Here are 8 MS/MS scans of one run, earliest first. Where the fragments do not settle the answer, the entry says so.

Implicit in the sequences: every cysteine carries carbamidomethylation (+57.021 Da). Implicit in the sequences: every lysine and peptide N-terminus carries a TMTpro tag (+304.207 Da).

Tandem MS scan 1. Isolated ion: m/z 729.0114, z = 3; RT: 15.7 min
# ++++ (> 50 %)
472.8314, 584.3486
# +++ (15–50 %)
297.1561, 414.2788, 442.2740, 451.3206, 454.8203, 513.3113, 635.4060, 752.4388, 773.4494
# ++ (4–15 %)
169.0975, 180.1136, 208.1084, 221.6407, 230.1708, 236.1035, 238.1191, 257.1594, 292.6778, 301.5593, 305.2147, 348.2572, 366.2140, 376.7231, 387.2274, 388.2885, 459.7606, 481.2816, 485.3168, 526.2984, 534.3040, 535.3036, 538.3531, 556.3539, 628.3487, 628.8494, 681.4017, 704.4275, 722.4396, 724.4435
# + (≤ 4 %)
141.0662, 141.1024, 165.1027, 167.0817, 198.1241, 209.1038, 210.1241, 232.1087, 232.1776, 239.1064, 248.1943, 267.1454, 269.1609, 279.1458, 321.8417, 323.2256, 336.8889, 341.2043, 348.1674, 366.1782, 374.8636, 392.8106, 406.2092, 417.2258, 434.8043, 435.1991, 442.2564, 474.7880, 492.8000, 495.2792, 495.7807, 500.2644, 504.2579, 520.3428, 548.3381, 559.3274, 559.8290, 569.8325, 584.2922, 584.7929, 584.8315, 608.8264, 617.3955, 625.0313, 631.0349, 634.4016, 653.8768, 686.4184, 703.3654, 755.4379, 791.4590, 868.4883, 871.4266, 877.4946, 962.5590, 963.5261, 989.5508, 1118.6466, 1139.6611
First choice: unassigned

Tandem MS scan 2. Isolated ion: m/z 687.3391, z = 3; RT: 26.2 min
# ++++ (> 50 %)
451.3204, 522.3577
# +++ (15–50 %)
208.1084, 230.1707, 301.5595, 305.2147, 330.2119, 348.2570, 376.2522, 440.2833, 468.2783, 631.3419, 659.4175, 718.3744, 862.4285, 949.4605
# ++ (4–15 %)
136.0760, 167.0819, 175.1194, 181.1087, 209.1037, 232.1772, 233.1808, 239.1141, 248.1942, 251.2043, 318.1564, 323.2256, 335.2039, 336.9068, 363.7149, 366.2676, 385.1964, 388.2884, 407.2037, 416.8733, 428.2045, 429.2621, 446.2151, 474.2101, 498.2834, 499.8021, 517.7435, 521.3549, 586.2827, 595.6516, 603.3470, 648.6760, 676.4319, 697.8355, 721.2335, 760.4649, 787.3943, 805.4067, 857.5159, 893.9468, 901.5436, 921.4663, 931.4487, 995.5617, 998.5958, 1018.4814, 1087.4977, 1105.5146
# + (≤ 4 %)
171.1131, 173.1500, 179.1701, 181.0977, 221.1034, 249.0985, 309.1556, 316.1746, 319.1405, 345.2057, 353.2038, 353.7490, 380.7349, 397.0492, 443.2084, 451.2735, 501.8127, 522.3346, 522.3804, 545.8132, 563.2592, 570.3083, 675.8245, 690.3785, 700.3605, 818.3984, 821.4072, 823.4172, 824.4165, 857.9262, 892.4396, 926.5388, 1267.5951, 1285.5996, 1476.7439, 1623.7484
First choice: YYSSGSSS(+79.97)PTHAK (confidence 0.80) / YYSSGSS(+79.97)SPTHAK (confidence 0.15)
These differ only in where the modification sits.
Peak assignments, taking the likeliest candidate: 136.0760 [immonium Y]; 181.1087 [int(HA-CO)]; 209.1037 [int(HA)]; 221.1034 [int(TH-H2O)]; 239.1141 [int(TH)]; 305.2147 [intact tag]; 330.2119 [y3^2+]; 380.7349 [y4^2+]; 407.2037 [int(PTHA)]; 429.2621 [y5^2+]; 440.2833 [a1]; 451.3204 [y1]; 468.2783 [b1]; 522.3577 [y2]; 603.3470 [a2]; 631.3419 [b2]; 659.4175 [y3]; 690.3785 [a3]; 700.3605 [b3-H2O]; 718.3744 [b3]; 760.4649 [y4]; 787.3943 [b4-H2O]; 805.4067 [b4]; 857.5159 [y5]; 862.4285 [b5]; 921.4663 [a6]; 926.5388 [y6-H3PO4]; 931.4487 [b6-H2O]; 949.4605 [b6]; 1018.4814 [b7-H2O]; 1105.5146 [b8-H3PO4]

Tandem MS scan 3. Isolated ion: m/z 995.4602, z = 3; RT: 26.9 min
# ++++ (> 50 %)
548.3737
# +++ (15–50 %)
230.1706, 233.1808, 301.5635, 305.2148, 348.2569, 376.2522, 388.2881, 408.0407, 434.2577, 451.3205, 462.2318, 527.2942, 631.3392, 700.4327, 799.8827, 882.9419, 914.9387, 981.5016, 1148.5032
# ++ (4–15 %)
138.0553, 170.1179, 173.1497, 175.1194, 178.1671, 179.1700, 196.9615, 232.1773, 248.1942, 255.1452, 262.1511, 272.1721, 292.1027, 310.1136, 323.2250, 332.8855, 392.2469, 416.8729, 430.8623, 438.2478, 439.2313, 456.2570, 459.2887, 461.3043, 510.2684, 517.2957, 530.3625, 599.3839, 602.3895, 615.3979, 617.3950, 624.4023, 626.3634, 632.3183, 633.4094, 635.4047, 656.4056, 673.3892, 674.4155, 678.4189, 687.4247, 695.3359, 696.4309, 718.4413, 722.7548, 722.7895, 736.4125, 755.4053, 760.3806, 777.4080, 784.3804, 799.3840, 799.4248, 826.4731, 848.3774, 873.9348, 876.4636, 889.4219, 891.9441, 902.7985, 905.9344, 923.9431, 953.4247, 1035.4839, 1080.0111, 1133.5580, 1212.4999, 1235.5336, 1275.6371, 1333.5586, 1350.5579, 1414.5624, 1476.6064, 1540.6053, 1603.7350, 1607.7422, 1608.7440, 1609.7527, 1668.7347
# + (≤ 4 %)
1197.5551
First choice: AM(+15.99)GDEESGDSDGS(+79.97)PKTS(+79.97)PK selected as M+1 (confidence 0.60) / AM(+15.99)GDEESGDSDGS(+79.97)PKT(+79.97)SPK selected as M+1 (confidence 0.30)
These differ only in where the modification sits.
Peak assignments, taking the likeliest candidate: 305.2148 [intact tag]; 348.2569 [a1]; 376.2522 [b1]; 451.3205 [y1]; 459.2887 [b2-CH4SO]; 530.3625 [y2-H2O]; 548.3737 [y2]; 617.3950 [y3-H3PO4]; 624.4023 [y6-H3PO4^2+]; 631.3392 [b4-CH4SO]; 673.3892 [y6^2+]; 695.3359 [b4]; 718.4413 [y4-H3PO4]; 736.4125 [y8-H3PO4^2+]; 760.3806 [b5-CH4SO]; 889.4219 [b6-CH4SO]; 953.4247 [b6]; 1035.4839 [b15-H3PO4^2+]; 1148.5032 [b9-CH4SO]; 1212.4999 [b9]; 1235.5336 [b10-CH4SO]; 1350.5579 [b11-CH4SO]; 1414.5624 [b11]; 1540.6053 [b13-H3PO4]

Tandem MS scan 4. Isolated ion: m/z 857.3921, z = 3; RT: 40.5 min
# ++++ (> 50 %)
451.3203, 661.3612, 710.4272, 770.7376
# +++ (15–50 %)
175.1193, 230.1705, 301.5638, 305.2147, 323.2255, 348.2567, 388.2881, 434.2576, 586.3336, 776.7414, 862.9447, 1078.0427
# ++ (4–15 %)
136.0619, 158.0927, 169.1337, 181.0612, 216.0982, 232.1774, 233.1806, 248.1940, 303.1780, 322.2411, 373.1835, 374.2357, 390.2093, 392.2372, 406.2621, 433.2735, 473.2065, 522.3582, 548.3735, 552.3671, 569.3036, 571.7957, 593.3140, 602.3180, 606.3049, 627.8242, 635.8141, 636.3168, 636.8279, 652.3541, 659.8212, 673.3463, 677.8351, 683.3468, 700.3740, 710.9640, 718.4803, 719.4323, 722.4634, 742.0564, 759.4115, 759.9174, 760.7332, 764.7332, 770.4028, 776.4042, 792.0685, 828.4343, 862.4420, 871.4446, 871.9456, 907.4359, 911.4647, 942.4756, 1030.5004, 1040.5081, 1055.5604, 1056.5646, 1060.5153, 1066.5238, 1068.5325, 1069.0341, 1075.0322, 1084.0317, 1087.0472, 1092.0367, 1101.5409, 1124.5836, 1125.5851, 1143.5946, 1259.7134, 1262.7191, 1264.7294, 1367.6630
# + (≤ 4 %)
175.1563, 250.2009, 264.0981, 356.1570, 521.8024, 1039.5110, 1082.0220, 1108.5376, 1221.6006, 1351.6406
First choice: S(+79.97)M(+15.99)ESLRQDS(+79.97)LNQNPVSQR selected as M+1 (confidence 0.85)
Peak assignments: 158.0927 [y1-NH3]; 175.1193 [y1]; 303.1780 [y2]; 305.2147 [intact tag]; 373.1835 [y3-NH3]; 390.2093 [y3]; 569.3036 [y5-NH3]; 586.3336 [y5]; 683.3468 [y6-NH3]; 700.3740 [y6]; 828.4343 [y7]; 862.4420 [y15-H3PO4^2+]; 862.9447 [y15-H3PO4^2+ isotope]; 942.4756 [y8]; 1040.5081 [b6-CH4SO]; 1055.5604 [y9]; 1056.5646 [y9 isotope]; 1124.5836 [y10-H3PO4]; 1125.5851 [y10-H3PO4 isotope]; 1367.6630 [y12-H3PO4]

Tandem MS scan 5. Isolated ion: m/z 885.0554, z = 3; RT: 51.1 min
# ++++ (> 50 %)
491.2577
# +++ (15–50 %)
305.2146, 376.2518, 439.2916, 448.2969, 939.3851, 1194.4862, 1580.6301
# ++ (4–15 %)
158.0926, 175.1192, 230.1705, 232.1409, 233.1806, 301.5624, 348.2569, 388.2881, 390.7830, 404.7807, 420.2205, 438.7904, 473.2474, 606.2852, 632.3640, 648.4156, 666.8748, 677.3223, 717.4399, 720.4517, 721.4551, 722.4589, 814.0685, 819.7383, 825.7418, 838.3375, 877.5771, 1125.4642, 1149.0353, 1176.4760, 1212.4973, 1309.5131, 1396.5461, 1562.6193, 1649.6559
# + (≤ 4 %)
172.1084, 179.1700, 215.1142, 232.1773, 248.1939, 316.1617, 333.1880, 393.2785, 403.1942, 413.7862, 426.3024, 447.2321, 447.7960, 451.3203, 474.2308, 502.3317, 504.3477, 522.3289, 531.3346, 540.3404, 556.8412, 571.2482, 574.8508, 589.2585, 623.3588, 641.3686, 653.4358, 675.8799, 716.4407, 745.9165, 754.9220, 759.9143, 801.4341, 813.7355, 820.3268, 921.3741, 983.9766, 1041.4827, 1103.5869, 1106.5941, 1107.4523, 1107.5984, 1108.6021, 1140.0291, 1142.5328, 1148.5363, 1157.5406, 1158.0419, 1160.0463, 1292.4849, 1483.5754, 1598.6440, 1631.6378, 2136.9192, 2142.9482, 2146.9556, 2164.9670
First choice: AKS(+79.97)PSSDS(+79.97)WTCADASTGR selected as M+1 (confidence 0.55) / AKS(+79.97)PSSDSWT(+79.97)CADASTGR selected as M+1 (confidence 0.15) / AKSPSS(+79.97)DS(+79.97)WTCADASTGR selected as M+1 (confidence 0.05) / AKSPS(+79.97)SDS(+79.97)WTCADASTGR selected as M+1 (confidence 0.05)
These differ only in where the modification sits.
Peak assignments, taking the likeliest candidate: 158.0926 [y1-NH3]; 175.1192 [y1]; 215.1142 [y2-NH3]; 232.1409 [y2]; 305.2146 [intact tag]; 316.1617 [y3-NH3]; 333.1880 [y3]; 348.2569 [a1]; 376.2518 [b1]; 403.1942 [y4-NH3]; 404.7807 [b2^2+]; 420.2205 [y4]; 439.2916 [b3-H3PO4^2+]; 473.2474 [y5-H2O]; 474.2308 [y5-NH3]; 491.2577 [y5]; 531.3346 [b5-H3PO4^2+]; 574.8508 [b6-H3PO4^2+]; 589.2585 [y6-NH3]; 606.2852 [y6]; 632.3640 [b7-H3PO4^2+]; 677.3223 [y7]; 820.3268 [y8-NH3]; 877.5771 [b3-H3PO4]; 921.3741 [y9-NH3]; 1107.4523 [y10-NH3]

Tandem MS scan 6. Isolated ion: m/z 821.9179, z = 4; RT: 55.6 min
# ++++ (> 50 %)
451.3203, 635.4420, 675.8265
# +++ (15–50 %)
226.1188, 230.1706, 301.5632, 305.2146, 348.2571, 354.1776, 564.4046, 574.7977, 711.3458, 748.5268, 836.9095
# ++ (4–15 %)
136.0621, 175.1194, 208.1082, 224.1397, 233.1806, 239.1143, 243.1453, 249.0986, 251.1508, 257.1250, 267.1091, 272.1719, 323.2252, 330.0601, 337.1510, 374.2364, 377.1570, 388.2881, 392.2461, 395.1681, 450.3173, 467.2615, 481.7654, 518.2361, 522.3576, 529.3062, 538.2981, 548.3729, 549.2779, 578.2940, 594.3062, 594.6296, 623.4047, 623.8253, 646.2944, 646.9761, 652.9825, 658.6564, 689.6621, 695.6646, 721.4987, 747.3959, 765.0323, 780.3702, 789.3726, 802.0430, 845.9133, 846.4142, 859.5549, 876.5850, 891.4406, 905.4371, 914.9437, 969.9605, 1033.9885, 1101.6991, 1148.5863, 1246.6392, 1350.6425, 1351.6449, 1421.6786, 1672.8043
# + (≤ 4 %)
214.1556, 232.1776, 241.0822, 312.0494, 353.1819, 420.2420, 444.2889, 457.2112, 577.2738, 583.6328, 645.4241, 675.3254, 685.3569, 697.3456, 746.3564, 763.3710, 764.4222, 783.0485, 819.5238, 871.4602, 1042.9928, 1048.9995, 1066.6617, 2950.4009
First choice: RSESPTADSDASS(+79.97)LHEQPQQIAIK selected as M+1 (confidence 0.70) / RSESPTADSDAS(+79.97)SLHEQPQQIAIK selected as M+1 (confidence 0.30)
These differ only in where the modification sits.
Peak assignments, taking the likeliest candidate: 226.1188 [int(QP)]; 239.1143 [int(HE-CO)]; 249.0986 [int(HE-H2O)]; 251.1508 [int(LH)]; 257.1250 [int(QQ)]; 267.1091 [int(HE)]; 305.2146 [intact tag]; 354.1776 [int(QPQ)]; 377.1570 [int(HEQ-H2O)]; 395.1681 [int(HEQ)]; 451.3203 [y1]; 467.2615 [int(PQQI)]; 481.7654 [b6^2+]; 538.2981 [int(PQQIA)]; 564.4046 [y2]; 574.7977 [b8^2+]; 635.4420 [y3]; 675.8265 [b10^2+]; 711.3458 [b11^2+]; 747.3959 [b4-NH3]; 748.5268 [y4]; 764.4222 [b4]; 789.3726 [b13-H3PO4^2+]; 845.9133 [b14-H3PO4^2+]; 846.4142 [b14-H3PO4^2+ isotope]; 859.5549 [y5-NH3]; 876.5850 [y5]; 1042.9928 [b17-H3PO4^2+]; 1101.6991 [y7]; 1148.5863 [b8]; 1350.6425 [b10]; 1351.6449 [b10 isotope]; 1421.6786 [b11]

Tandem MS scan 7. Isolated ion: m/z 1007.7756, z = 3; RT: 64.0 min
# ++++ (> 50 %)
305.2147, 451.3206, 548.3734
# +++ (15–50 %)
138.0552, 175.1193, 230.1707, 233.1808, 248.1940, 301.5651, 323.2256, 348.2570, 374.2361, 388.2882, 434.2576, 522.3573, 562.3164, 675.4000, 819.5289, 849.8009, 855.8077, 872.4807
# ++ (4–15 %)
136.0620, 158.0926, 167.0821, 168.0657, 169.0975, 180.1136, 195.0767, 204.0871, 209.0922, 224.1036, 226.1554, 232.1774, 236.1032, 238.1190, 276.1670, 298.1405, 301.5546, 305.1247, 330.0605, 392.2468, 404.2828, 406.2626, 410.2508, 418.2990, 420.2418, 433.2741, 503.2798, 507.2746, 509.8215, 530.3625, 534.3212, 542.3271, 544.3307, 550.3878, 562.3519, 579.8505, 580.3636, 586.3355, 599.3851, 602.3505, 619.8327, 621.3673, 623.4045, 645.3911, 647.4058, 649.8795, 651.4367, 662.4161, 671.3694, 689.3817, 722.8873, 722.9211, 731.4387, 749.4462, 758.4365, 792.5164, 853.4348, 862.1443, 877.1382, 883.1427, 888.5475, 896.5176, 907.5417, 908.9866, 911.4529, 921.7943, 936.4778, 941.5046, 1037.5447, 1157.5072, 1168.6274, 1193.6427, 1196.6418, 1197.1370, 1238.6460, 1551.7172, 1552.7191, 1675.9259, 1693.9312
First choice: EQLM(+15.99)NS(+79.97)S(+79.97)LGSGT(+79.97)AS(+79.97)LRSNPK (confidence 0.30) / EQLM(+15.99)NS(+79.97)S(+79.97)LGS(+79.97)GTAS(+79.97)LRSNPK (confidence 0.30) / EQLM(+15.99)NS(+79.97)SLGS(+79.97)GT(+79.97)AS(+79.97)LRSNPK (confidence 0.15) / EQLM(+15.99)NSS(+79.97)LGS(+79.97)GT(+79.97)AS(+79.97)LRSNPK (confidence 0.15)
These differ only in where the modification sits.
Peak assignments, taking the likeliest candidate: 305.2147 [intact tag]; 406.2626 [a1]; 434.2576 [b1]; 451.3206 [y1]; 509.8215 [y6^2+]; 530.3625 [y2-H2O]; 534.3212 [a2]; 544.3307 [y7-H3PO4^2+]; 548.3734 [y2]; 562.3164 [b2]; 579.8505 [y8-H3PO4^2+]; 619.8327 [y8-H2O^2+]; 645.3911 [y3-NH3]; 647.4058 [a3]; 662.4161 [y3]; 675.4000 [b3]; 731.4387 [y4-H2O]; 749.4462 [y4]; 758.4365 [b4-CH4SO]; 872.4807 [b5-CH4SO]; 936.4778 [b5]

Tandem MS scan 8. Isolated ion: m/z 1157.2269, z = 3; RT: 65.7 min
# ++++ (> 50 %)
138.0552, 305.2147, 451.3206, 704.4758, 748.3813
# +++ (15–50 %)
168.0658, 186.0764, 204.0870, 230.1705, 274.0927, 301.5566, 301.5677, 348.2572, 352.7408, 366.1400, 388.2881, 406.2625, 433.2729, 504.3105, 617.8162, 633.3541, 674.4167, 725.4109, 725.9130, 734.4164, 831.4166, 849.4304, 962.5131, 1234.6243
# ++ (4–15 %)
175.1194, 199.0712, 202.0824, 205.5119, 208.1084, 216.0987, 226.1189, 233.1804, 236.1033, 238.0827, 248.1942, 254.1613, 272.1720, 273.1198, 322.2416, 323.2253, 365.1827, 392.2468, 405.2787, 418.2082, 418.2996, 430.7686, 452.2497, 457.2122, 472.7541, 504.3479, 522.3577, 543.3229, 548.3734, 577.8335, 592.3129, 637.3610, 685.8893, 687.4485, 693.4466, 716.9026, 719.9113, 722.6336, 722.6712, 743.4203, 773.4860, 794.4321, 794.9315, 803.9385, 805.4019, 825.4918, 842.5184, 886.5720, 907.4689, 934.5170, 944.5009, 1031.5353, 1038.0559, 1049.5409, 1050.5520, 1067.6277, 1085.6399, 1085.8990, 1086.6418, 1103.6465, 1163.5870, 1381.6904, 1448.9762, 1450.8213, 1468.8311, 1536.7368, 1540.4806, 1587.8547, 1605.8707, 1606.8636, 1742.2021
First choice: QAEDTISNASSQLSS(+79.97)PPTSPQSS(+79.97)PRK selected as M+1 (confidence 0.70) / QAEDTISNASSQLS(+79.97)SPPTSPQSS(+79.97)PRK selected as M+1 (confidence 0.15) / QAEDTISNASS(+79.97)QLSSPPTSPQSS(+79.97)PRK selected as M+1 (confidence 0.05)
These differ only in where the modification sits.
Peak assignments, taking the likeliest candidate: 273.1198 [int(SNA)]; 305.2147 [intact tag]; 352.7408 [y3^2+]; 405.2787 [a1]; 430.7686 [y5-H3PO4^2+]; 433.2729 [b1]; 451.3206 [y1]; 504.3105 [b2]; 543.3229 [y7-H3PO4^2+]; 592.3129 [y7^2+]; 633.3541 [b3]; 637.3610 [y9-H3PO4^2+]; 685.8893 [y10-H3PO4^2+]; 687.4485 [y3-NH3]; 704.4758 [y3]; 734.4164 [y11-H3PO4^2+]; 748.3813 [b4]; 831.4166 [b5-H2O]; 849.4304 [b5]; 934.5170 [a6]; 944.5009 [b6-H2O]; 962.5131 [b6]; 1031.5353 [b7-H2O]; 1049.5409 [b7]; 1050.5520 [b7 isotope]; 1085.6399 [y7-H3PO4]; 1086.6418 [y7-H3PO4 isotope]; 1163.5870 [b8]; 1234.6243 [b9]; 1536.7368 [b12]

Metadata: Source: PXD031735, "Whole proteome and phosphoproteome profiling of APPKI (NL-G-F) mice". The sample derives from Mus musculus. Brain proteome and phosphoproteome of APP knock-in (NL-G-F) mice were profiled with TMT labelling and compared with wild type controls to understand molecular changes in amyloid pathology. Conditions of this sample: material: brain. The proteins had been digested by trypsin. Mass spectrometer Q Exactive HF, fragmentation HCD.